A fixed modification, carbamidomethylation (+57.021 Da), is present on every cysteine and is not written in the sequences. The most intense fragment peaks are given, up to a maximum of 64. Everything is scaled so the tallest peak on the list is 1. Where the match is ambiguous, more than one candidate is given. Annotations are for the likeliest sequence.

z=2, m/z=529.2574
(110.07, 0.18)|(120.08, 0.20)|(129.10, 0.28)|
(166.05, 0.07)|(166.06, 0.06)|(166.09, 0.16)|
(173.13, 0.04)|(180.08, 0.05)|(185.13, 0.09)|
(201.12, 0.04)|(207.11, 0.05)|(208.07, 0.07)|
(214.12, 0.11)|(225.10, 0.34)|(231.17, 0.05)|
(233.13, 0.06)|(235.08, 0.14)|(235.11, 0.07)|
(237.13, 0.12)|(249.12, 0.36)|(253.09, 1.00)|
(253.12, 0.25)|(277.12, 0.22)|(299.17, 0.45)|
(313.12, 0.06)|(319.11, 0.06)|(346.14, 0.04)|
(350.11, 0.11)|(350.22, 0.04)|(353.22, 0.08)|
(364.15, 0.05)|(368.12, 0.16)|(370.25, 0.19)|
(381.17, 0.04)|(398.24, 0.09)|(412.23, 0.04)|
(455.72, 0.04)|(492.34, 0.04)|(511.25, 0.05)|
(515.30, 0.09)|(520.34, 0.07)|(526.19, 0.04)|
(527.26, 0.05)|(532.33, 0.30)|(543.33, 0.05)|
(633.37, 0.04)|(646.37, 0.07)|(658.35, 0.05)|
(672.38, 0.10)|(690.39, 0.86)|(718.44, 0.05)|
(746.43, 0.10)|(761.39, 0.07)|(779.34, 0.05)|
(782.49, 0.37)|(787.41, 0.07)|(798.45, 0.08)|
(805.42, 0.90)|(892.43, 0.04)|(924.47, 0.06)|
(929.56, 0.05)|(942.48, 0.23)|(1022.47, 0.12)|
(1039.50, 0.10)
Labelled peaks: 253.09 (b_2), 805.42 (y_7), 690.39 (y_6), 225.10 (a_2), 532.33 (y_4), 942.48 (y_8), 120.08 (Imm-F), 110.07 (Imm-H), 166.09 (y_1), 368.12 (b_3), 235.08 (b_2-18), 350.11 (b_3-18), 672.38 (y_6-18), 515.30 (y_4-17), 787.41 (y_7-18), 924.47 (y_8-18), 779.34 (b_7), 526.19 (b_5), 381.17 (b_7-18^2), 633.37 (y_5), 412.23 (int. GTPR), 892.43 (b_8)
Candidate sequences:
1. DHDGTPRLF (0.99)
Modified residues: none | Error: +1.3 ppm | Cleavages seen: 7 of 8 | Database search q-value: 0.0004 | Source protein: Proteasome subunit alpha type-7 (pas-4, Q95005) | Residues: 138-146 | Observed mass: 1056.500 Da | Stretches of unproven order: P6-R7

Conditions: The biological source of the sample is Caenorhabditis elegans. Sample details: strain: syp-4::ha(ie29); gfp::cosa-1(meIs8); genotype: HA-tagged SYP-4, GFP-tagged COSA-1; material: meiotic nuclei from germline; time: young adult (48 hours after L1); medium: peptone-enriched nematode growth medium with E. coli OP50; treatment: bait: anti-HA antibody (SYP-4::HA); extract: anti-HA immunoprecipitation, in-gel digestion. Proteolysis was carried out with chymotrypsin.